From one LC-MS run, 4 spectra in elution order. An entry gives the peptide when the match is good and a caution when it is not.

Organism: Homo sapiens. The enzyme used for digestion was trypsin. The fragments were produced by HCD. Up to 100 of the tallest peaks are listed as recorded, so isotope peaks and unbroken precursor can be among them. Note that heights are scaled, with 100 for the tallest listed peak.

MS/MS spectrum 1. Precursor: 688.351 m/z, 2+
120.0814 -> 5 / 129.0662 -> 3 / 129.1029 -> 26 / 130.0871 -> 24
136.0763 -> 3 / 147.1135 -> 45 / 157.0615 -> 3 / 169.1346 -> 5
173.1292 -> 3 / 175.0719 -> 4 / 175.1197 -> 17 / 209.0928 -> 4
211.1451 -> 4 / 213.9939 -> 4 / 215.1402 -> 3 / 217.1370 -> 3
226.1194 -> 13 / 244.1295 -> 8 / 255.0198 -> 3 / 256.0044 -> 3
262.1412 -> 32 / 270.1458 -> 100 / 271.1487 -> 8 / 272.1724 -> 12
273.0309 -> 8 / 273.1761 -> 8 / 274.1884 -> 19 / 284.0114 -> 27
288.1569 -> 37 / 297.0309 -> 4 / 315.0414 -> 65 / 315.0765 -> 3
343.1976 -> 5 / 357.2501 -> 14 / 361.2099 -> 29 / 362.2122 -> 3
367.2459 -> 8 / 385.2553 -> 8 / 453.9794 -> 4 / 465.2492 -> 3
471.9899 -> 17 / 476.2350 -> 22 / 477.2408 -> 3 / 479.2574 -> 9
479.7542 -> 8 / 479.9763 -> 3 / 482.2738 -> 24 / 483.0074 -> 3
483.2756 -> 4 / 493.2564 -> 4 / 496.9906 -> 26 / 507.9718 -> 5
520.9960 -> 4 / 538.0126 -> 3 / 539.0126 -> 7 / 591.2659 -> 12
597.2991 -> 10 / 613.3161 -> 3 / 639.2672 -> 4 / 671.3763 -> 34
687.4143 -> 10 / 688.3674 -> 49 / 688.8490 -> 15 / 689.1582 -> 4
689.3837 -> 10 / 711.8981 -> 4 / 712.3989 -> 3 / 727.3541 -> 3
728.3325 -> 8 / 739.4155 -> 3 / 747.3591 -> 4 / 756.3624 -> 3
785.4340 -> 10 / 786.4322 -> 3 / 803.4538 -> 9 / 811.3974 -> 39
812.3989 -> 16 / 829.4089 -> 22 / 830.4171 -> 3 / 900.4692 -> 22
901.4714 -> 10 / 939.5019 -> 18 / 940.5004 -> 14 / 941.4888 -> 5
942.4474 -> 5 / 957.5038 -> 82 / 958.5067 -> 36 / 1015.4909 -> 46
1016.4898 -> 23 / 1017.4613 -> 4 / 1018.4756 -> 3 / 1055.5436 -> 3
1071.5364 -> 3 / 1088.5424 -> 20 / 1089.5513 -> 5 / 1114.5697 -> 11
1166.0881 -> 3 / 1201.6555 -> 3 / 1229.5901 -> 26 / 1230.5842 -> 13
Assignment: SSLMPLRN(deam)DVDK
ID confidence: 0.99
PTMs: deamidation on N8
Chemical formula: C57H98N16O21S
Intensity explained: 57%
Bonds covered: 9 of 11
Organism: Homo sapiens
Assignments: 270.1458 [b3-H2O], 957.5038 [y8], 1015.4909 [b9], 147.1135 [y1], 288.1569 [b3], 958.5067 [y8 isotope], 262.1412 [y2], 361.2099 [y3], 129.1029 [y1-H2O], 1229.5901 [b11], 130.0871 [y1-NH3], 482.2738 [internal-PLRN(deam)], 1016.4898 [b9 isotope], 476.2350 [y4], 900.4692 [b8], 1088.5424 [y9], 939.5019 [y8-H2O], 940.5004 [y8-H2O isotope], 1230.5842 [b11 isotope], 591.2659 [y5], 1114.5697 [b10], 597.2991 [internal-PLRN(deam)D], 901.4714 [b8 isotope], 785.4340 [b7], 479.2574 [y8++], 271.1487 [b3-H2O isotope], 244.1295 [y2-H2O], 479.7542 [y8++ isotope], 367.2459 [internal-PLR], 1089.5513 [y9 isotope], 343.1976 [y3-H2O], 175.0719 [b2], 747.3591 [y6], 211.1451 [internal-PL], 483.2756 [internal-PLRN(deam) isotope], 786.4322 [b7 isotope], 477.2408 [y4 isotope], 157.0615 [b2-H2O], 362.2122 [y3 isotope]

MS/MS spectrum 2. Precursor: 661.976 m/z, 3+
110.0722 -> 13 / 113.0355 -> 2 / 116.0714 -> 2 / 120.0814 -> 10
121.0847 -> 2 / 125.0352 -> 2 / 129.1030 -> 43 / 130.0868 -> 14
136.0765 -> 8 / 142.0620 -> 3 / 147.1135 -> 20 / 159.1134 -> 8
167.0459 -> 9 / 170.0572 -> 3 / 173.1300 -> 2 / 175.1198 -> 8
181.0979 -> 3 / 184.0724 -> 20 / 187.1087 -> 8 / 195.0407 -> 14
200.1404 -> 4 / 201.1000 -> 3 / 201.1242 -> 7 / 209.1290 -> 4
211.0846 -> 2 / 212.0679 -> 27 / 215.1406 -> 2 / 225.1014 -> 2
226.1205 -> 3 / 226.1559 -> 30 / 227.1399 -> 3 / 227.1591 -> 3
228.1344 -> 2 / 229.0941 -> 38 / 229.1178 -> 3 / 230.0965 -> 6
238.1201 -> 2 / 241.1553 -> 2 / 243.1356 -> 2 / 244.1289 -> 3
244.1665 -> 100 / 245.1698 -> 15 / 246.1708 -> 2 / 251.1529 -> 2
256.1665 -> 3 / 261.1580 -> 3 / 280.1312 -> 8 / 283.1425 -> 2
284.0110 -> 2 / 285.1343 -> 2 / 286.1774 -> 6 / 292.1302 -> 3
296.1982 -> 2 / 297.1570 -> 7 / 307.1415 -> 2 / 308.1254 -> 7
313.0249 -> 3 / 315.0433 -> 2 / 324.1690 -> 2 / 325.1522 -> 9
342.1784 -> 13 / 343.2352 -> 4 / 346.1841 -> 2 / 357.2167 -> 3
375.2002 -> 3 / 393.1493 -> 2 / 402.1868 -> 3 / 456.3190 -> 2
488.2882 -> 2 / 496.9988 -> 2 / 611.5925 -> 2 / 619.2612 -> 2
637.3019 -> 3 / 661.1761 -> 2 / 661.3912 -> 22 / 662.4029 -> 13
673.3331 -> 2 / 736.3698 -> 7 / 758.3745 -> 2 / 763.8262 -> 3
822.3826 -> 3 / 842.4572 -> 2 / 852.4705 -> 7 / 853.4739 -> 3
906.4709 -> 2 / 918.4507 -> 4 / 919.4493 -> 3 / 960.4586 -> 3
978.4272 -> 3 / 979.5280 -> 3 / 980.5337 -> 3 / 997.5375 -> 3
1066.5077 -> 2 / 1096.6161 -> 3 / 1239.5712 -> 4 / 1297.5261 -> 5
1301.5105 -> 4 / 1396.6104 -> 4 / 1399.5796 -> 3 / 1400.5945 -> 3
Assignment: NNIC(cam)FMSHHQ(deam)EELVPK
ID confidence: 0.60
Other contenders: NNIC(cam)FMSHHQEELVPK as its M+1 isotope, probability 0.30
Organism: Homo sapiens
Assignments (top candidate): 244.1665 [y2], 129.1030 [y1-H2O], 229.0941 [b2], 226.1559 [y2-H2O], 212.0679 [b2-NH3], 147.1135 [y1], 245.1698 [y2 isotope], 130.0868 [y1-NH3], 110.0722 [immonium H], 342.1784 [b3], 120.0814 [immonium F], 325.1522 [b3-NH3], 230.0965 [b2 isotope], 343.2352 [y3], 200.1404 [internal-NI-CO], 201.1000 [a2], 227.1591 [y2-H2O isotope], 227.1399 [y2-NH3], 456.3190 [y4], 324.1690 [b3-H2O], 211.0846 [b2-H2O], 121.0847 [immonium F isotope], 243.1356 [internal-EL], 246.1708 [y2 2nd isotope], 215.1406 [internal-EL-CO], 228.1344 [internal-NI]

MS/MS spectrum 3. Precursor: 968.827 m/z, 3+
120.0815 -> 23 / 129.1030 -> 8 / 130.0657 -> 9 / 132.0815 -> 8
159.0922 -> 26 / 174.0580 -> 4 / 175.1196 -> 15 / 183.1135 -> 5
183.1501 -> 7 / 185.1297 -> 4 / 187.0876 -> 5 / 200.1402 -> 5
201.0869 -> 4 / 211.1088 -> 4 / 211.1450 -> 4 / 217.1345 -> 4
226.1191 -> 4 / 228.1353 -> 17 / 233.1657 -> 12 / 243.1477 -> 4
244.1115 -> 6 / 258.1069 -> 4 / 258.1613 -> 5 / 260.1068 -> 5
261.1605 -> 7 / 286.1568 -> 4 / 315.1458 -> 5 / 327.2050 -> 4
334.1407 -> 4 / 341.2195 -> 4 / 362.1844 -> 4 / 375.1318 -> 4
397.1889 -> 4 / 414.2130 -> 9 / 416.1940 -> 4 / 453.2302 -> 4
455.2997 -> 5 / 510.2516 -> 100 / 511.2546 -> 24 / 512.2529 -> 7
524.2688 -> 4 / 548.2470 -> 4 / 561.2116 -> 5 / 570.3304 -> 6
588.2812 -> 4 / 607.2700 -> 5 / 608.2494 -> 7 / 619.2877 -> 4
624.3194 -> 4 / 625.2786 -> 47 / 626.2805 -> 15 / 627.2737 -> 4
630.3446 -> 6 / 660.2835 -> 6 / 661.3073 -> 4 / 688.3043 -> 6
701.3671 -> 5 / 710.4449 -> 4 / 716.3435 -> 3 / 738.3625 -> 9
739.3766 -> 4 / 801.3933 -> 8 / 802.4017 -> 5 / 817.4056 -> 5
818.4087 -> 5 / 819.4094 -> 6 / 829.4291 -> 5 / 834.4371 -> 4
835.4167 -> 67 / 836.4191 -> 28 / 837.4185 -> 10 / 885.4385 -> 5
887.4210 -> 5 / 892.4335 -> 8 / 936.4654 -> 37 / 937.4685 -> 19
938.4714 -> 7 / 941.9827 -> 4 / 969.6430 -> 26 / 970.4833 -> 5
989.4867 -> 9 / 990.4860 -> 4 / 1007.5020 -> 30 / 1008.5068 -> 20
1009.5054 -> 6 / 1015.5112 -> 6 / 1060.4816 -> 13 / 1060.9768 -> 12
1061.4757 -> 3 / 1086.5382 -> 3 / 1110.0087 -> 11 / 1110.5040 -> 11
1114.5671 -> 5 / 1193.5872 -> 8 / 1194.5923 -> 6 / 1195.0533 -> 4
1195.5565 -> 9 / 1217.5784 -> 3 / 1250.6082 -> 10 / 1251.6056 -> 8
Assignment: INKVDMQWVQVLAEGWATPLN(deam)GFMR
ID confidence: 0.99
PTMs: deamidation on N21
Chemical formula: C132H202N34O36S2
Intensity explained: 70%
Bonds covered: 17 of 24
Organism: Homo sapiens
Assignments: 510.2516 [y4], 835.4167 [y7], 625.2786 [y5], 936.4654 [y8], 1007.5020 [y9], 836.4191 [y7 isotope], 159.0922 [immonium W], 511.2546 [y4 isotope], 120.0815 [immonium F], 1008.5068 [y9 isotope], 937.4685 [y8 isotope], 228.1353 [b2], 175.1196 [y1], 626.2805 [y5 isotope], 1250.6082 [y11], 837.4185 [y7 2nd isotope], 738.3625 [y6], 989.4867 [y9-H2O], 414.2130 [internal-QWV], 1193.5872 [y10], 1251.6056 [y11 isotope], 608.2494 [y5-NH3], 183.1501 [internal-PL-CO], 938.4714 [y8 2nd isotope], 512.2529 [y4 2nd isotope], 1015.5112 [b8], 570.3304 [b5], 1194.5923 [y10 isotope], 244.1115 [internal-GW], 1009.5054 [y9 2nd isotope], 200.1402 [a2], 1114.5671 [b9], 258.1613 [internal-WV-CO], 315.1458 [internal-QW], 829.4291 [b7], 455.2997 [b4], 701.3671 [b6], 260.1068 [internal-MQ], 561.2116 [internal-DMQW], 341.2195 [internal-QVL], 185.1297 [internal-LA], 286.1568 [internal-WV], 327.2050 [internal-VQV], 661.3073 [internal-PLN(deam)GFM], 375.1318 [internal-DMQ], 243.1477 [internal-NK], 211.1450 [internal-PL], 201.0869 [internal-AE], 416.1940 [internal-GWAT], 990.4860 [y9-H2O isotope], 453.2302 [y3], 211.1088 [b2-NH3]

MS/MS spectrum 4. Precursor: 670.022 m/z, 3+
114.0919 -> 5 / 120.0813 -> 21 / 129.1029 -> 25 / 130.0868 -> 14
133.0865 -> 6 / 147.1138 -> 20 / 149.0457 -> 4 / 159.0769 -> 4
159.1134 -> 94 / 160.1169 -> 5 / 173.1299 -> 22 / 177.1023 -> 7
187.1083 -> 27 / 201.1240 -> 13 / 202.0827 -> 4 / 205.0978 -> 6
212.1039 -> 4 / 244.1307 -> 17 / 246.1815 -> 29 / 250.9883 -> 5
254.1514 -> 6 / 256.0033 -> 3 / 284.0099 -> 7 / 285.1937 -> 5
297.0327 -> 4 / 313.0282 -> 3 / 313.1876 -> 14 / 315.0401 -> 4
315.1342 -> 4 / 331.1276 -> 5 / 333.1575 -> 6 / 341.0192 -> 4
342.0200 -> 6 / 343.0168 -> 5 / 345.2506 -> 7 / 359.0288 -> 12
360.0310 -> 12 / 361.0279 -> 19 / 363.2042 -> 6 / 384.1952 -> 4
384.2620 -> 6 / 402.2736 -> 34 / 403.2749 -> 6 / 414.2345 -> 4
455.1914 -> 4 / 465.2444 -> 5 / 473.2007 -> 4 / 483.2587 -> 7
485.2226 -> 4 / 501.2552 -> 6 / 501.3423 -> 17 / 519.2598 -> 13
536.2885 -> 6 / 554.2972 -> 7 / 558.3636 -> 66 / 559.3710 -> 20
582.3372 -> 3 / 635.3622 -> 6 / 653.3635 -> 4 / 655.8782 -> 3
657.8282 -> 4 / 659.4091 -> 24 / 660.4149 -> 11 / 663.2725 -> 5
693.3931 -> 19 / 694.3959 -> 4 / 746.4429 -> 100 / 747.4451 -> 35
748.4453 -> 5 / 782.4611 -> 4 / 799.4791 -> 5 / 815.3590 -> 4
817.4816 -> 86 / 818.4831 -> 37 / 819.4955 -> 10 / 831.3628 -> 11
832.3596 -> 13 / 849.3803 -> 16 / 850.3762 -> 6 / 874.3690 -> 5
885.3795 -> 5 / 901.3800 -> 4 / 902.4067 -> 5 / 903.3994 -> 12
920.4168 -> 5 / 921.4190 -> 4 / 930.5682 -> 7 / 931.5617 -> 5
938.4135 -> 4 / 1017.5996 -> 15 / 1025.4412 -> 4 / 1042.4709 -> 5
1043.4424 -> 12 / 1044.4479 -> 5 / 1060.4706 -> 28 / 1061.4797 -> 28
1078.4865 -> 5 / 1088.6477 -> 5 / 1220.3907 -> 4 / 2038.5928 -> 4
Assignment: SVGFQSNEAASLASTGVGVVK
ID confidence: 0.99
PTMs: none
Chemical formula: C86H142N24O31
Intensity explained: 76%
Bonds covered: 16 of 20
Organism: Homo sapiens
Assignments: 746.4429 [y8], 159.1134 [a2], 817.4816 [y9], 558.3636 [y6], 818.4831 [y9 isotope], 747.4451 [y8 isotope], 402.2736 [y4], 246.1815 [y2], 1060.4706 [b11-H2O], 1061.4797 [b11-H2O isotope], 187.1083 [b2], 129.1029 [y1-H2O], 659.4091 [y7], 173.1299 [y3++], 120.0813 [immonium F], 559.3710 [y6 isotope], 147.1138 [y1], 501.3423 [y5], 244.1307 [b3], 849.3803 [b8], 1017.5996 [y11], 313.1876 [internal-GVGV], 130.0868 [y1-NH3], 201.1240 [internal-SL], 519.2598 [b5], 832.3596 [b8-NH3], 831.3628 [b8-H2O], 660.4149 [y7 isotope], 345.2506 [y3], 930.5682 [y10], 177.1023 [internal-GF-CO], 384.2620 [y4-H2O], 850.3762 [b8 isotope], 205.0978 [internal-GF], 333.1575 [internal-GFQ], 403.2749 [y4 isotope], 748.4453 [y8 2nd isotope], 1078.4865 [b11], 902.4067 [b9-H2O], 920.4168 [b9], 160.1169 [a2 isotope], 331.1276 [internal-SNE], 1088.6477 [y12], 799.4791 [y9-H2O], 315.1342 [internal-NEA], 202.0827 [internal-SN], 159.0769 [internal-AS], 921.4190 [b9 isotope]